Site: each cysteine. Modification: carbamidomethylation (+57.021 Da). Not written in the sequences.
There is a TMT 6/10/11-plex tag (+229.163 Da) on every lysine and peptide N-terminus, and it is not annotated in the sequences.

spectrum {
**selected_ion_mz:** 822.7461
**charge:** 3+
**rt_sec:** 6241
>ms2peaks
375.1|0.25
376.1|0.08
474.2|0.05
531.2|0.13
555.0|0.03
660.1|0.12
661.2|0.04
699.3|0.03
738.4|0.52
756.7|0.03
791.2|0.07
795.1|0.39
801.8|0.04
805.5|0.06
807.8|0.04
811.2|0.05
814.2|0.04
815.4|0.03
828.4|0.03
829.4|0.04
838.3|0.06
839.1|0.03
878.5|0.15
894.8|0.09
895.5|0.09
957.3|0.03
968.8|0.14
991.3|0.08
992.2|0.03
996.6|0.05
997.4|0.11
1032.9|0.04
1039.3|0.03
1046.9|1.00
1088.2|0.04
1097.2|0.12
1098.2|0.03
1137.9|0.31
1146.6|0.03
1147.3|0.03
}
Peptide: AVAEVEEMCNILSMEGVTVR, probability 99%
Modifications: only the fixed ones; Formula: C100[13C]4H177N26[15N]O35S3; Monoisotopic mass: 2465.2167 Da; Precursor error: -0.1 ppm; Explained intensity: 79%; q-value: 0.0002; From protein: Glycine amidinotransferase, mitochondrial (Gatm, Q9D964); Location: 123-142; Residues the ladder does not order: A1-V5, M8-I11
Labelled peaks:
* 375.1 = y3
* 474.2 = y4
* 531.2 = y5
* 660.1 = y6
* 791.2 = y7
* 878.5 = y8
* 991.3 = y9
* 699.3 = b5
* 828.4 = b6
* 957.3 = b7
* 738.4 = b11^2+
* 795.1 = b12^2+
* 838.3 = b13^2+
* 968.8 = b15^2+
* 997.4 = b16^2+
* 1046.9 = b17^2+
* 1097.2 = b18^2+
* 1146.6 = b19^2+
* 829.4 = b13-18^2+
* 894.8 = b14-18^2+
* 376.1 = y3 isotope
* 661.2 = y6 isotope
* 992.2 = y9 isotope

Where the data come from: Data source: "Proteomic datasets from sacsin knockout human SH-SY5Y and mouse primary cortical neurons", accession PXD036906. The sample comes from Mus musculus. The sample was digested using trypsin. Fragmentation = CID. MS2 resolution: low (0.5 m/z tolerance).